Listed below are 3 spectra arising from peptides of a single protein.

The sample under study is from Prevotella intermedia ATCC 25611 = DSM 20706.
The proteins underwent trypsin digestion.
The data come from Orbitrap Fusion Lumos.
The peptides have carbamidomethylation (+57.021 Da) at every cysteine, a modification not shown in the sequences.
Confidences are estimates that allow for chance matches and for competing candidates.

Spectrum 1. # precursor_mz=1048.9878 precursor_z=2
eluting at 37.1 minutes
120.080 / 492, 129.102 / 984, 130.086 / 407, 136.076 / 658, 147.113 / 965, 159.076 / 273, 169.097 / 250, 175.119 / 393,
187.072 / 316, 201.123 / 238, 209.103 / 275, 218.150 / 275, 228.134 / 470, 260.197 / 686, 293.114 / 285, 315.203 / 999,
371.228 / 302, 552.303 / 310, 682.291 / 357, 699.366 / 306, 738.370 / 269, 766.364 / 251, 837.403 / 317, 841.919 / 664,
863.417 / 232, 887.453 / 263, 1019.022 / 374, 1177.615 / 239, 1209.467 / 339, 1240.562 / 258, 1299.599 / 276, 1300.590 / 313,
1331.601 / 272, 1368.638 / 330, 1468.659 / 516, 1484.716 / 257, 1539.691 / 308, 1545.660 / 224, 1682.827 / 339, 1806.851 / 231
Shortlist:
- VQGSWAHADEESTFYELK | 0.90
Assignments: 147.113 [y1] | 260.197 [y2] | 552.303 [y4] | 699.366 [y5] | 887.453 [y7] | 1331.601 [y11] | 1468.659 [y12] | 1539.691 [y13] | 228.134 [b2] | 766.364 [b7] | 837.403 [b8] | 1545.660 [b14] | 129.102 [y1-H2O] | 130.086 [y1-NH3] | 371.228 [y3-H2O] | 738.370 [a7] | 159.076 [AD-CO internal] | 187.072 [AD internal] | 209.103 [AH internal] | 293.114 [YE internal] | 120.080 [immonium F] | 136.076 [immonium Y]

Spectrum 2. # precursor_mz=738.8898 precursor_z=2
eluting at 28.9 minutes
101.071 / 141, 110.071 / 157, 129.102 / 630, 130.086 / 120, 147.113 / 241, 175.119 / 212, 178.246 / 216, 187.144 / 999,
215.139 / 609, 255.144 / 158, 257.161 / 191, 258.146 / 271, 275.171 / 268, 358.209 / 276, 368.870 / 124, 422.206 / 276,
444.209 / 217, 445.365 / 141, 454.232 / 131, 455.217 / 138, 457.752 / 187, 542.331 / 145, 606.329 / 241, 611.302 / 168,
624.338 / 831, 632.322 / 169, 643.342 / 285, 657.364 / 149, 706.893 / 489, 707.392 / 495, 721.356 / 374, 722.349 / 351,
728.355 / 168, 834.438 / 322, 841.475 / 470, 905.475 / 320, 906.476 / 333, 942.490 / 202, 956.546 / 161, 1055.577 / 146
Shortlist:
- TLNDKAIDAIM(ox)QK | 0.99
Assignments: 147.113 [y1] | 275.171 [y2] | 422.206 [y3] | 606.329 [y5] | 721.356 [y6] | 834.438 [y7] | 905.475 [y8] | 215.139 [b2] | 444.209 [b4] | 643.342 [b6] | 942.490 [b9] | 1055.577 [b10] | 129.102 [y1-H2O] | 130.086 [y1-NH3] | 257.161 [y2-H2O] | 258.146 [y2-NH3] | 358.209 [y3-CH4SO] | 542.331 [y5-CH4SO] | 841.475 [y8-CH4SO] | 187.144 [a2] | 706.893 [precursor-CH4SO²⁺] | 101.071 [immonium Q] | 707.392 [precursor-CH4SO²⁺ 13C] | 906.476 [y8 13C]

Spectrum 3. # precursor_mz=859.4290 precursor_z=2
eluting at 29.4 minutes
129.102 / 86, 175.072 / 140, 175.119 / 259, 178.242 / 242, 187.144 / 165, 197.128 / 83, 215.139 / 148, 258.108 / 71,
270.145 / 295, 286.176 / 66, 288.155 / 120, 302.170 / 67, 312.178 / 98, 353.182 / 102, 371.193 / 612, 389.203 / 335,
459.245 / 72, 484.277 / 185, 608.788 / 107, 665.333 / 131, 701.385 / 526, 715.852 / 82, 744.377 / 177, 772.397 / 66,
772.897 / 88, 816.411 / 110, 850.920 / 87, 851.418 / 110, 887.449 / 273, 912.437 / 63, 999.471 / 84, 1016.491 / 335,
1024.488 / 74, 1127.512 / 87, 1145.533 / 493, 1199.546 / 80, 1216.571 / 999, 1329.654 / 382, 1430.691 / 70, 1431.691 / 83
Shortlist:
- SSLTIAEEADKNFHR | 0.99
Assignments: 175.119 [y1] | 312.178 [y2] | 459.245 [y3] | 701.385 [y5] | 816.411 [y6] | 887.449 [y7] | 1016.491 [y8] | 1145.533 [y9] | 1216.571 [y10] | 608.788 [y10²⁺] | 1329.654 [y11] | 665.333 [y11²⁺] | 1430.691 [y12] | 715.852 [y12²⁺] | 772.397 [y13²⁺] | 175.072 [b2] | 288.155 [b3] | 389.203 [b4] | 1199.546 [y10-NH3] | 270.145 [b3-H2O] | 371.193 [b4-H2O] | 484.277 [b5-H2O] | 999.471 [b10-H2O] | 850.920 [precursor-NH3²⁺] | 187.144 [LT-CO internal] | 197.128 [LT-H2O internal] | 215.139 [LT internal] | 286.176 [TIA internal] | 302.170 [SLT internal] | 772.897 [y13²⁺ 13C] | 851.418 [precursor-NH3²⁺ 13C] | 1431.691 [y12 13C]

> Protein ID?
Phenylalanine--tRNA ligase beta subunit (pheT, A0A2A6EHW7).

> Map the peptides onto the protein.
SSLTIAEEADKNFHR (495-509), VQGSWAHADEESTFYELK (626-643), TLNDKAIDAIMQK (796-808).

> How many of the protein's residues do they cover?
covered=46; length=822 residues; coverage=6%